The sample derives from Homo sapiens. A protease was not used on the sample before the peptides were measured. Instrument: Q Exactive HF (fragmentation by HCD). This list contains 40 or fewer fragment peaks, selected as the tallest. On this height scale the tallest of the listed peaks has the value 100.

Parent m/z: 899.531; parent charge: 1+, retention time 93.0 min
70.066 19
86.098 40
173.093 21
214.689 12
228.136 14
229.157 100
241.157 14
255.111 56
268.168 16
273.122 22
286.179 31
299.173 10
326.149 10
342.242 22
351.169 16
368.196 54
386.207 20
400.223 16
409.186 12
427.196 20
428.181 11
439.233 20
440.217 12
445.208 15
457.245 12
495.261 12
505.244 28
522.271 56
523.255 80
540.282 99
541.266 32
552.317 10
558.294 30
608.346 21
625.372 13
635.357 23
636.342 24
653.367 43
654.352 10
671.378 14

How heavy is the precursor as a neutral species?
898.524 Da [(m/z − 1.00728) × 1].

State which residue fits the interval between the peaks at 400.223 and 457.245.
They sit 57.022 apart, and that matches glycine (G) (residue mass 57.021).

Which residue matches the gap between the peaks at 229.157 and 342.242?
A gap of 113.085 fits leucine or isoleucine (L/I), residue mass 113.084.

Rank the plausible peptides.
TAINGTLPL
Assignment confidence: confident, 99%

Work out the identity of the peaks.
{"imm(P)": 70.066, "imm(L/I)": 86.098, "b2": 173.093, "int. IN": 228.136, "y2": 229.157, "int. NGT-18": 255.111, "int. NGT": 273.122, "b3": 286.179, "int. AIN": 299.173, "y3": 342.242, "int. INGT": 386.207, "b4": 400.223, "b5-18": 439.233, "b5-17": 440.217, "b5": 457.245, "b6-18": 540.282, "b6-17": 541.266, "b6": 558.294, "b7-18": 653.367, "b7-17": 654.352, "b7": 671.378}

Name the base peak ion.
That's y2 at m/z 229.157, in other words the last 2 residues (PL), charge 1+.

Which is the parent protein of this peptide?
Transcription factor SOX-2 (SOX2, P48431), residues 306 to 314.

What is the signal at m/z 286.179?
That peak, m/z 286.179, is b3: the first 3 residues (TAI), charge 1+.

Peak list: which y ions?
y2 and y3.